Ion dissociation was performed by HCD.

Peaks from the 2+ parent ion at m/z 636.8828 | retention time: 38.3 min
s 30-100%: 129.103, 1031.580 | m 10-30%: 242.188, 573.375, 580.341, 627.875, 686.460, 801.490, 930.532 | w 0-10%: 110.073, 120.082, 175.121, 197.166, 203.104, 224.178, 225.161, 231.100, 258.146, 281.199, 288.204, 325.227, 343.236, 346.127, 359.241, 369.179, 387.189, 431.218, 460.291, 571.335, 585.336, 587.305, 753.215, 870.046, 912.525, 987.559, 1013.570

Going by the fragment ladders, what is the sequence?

Neutral mass 1271.751 Da (precursor m/z 636.8828, 2+).

The y ladder begins at 19.018 (water plus a proton) and is read from the C-terminus:
y1 175.121: +156.103 = R
y2 288.204: +113.083 = L/I
y3 359.241: +71.037 = A
y4 460.291: +101.050 = T
y5 573.375: +113.084 = L/I
y6 686.460: +113.085 = L/I
y7 801.490: +115.030 = D
y8 930.532: +129.042 = E
y9 1031.580: +101.048 = T
Intact peptide (MH+) less the final y ion: 241.18 = a gap, perhaps K + L/I

Reading the b ions from the N-terminus, with a proton (1.007) as the start:
b2 242.188: +241.181 = a gap, perhaps K + L/I
b3 343.236: +101.048 = T
b5 587.305: +244.069 = a gap, perhaps D + E, or M(+15.99) + P

Putting the steps together: {241.181}TEDLLTALR. This is not a full sequence. I and L are not distinguished.

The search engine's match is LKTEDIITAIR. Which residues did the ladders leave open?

The gap of 241.181 is LK, calculated 241.179.
Its calculated mass is 1271.745 Da, and the precursor gives 1271.751.

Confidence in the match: high
Fragment annotation:
| m/z | ion |
|---|---|
| 175.121 | y1 |
| 203.104 | TE-CO internal |
| 224.178 | b2-H2O |
| 225.161 | b2-NH3 |
| 231.100 | TE internal |
| 242.188 | b2 |
| 288.204 | y2 |
| 325.227 | b3-H2O |
| 343.236 | b3 |
| 346.127 | TED internal |
| 359.241 | y3 |
| 460.291 | y4 |
| 571.335 | y10-H2O^2+ |
| 573.375 | y5 |
| 580.341 | y10^2+ |
| 587.305 | b5 |
| 627.875 | precursor-H2O^2+ |
| 686.460 | y6 |
| 801.490 | y7 |
| 912.525 | y8-H2O |
| 930.532 | y8 |
| 1013.570 | y9-H2O |
| 1031.580 | y9 |